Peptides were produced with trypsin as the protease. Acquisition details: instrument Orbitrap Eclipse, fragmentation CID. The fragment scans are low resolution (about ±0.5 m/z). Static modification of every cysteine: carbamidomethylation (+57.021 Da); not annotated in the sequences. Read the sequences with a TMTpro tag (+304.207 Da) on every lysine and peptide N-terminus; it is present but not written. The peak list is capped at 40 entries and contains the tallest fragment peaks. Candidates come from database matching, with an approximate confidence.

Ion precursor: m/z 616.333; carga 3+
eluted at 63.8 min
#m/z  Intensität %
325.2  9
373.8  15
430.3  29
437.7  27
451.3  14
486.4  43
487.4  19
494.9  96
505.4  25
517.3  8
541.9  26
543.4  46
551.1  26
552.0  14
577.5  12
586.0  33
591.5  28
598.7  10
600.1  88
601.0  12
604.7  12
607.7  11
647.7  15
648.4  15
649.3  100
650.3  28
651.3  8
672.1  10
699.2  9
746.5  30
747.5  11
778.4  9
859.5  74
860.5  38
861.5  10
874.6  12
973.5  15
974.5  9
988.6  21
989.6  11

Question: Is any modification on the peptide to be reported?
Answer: The answer is no.

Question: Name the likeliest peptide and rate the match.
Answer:
1. TVLQQNPIPMMDR [99%]

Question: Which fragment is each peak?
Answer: y5(2+) (325.2), y7(2+) (430.3), b6(2+) (494.9), b2 (505.4), b7(2+) (543.4), b8(2+) (600.1), b9(2+) (648.4), y5 (649.3), y5 isotope (650.3), y11(2+) (672.1), b4 (746.5), b4 isotope (747.5), y7 (859.5), y7 isotope (860.5), b5 (874.6), y8 (973.5), y8 isotope (974.5), b6 (988.6), b6 isotope (989.6)

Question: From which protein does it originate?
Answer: Rod cGMP-specific 3',5'-cyclic phosphodiesterase subunit alpha (PDE6A, P16499), residues 751 to 763.